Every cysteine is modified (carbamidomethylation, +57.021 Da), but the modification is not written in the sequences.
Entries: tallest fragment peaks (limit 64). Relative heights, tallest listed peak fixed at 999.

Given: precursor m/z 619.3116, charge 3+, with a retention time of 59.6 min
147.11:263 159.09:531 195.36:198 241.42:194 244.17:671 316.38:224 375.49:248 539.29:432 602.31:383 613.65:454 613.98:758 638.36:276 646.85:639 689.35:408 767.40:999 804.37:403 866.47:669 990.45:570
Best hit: ARPDVVEVWDATSADPK (0.99)
Monoisotopic mass: 1854.9112 Da
Matched intensity: 63%
Bond coverage: 8 of 16
Precursor neutral mass: 1854.913 Da
Peptide ends: one end was not made by the enzyme
Order not fixed by the main ion series: A1-V5, A11-D15
Ion assignments: 147.11 [y1], 159.09 [imm W], 244.17 [y2], 539.29 [b5], 638.36 [b6], 689.35 [y7], 767.40 [b7], 804.37 [y8], 866.47 [b8], 990.45 [y9]

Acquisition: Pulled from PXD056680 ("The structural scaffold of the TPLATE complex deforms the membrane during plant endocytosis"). Sample source (organism): Arabidopsis thaliana. Proteolysis: trypsin.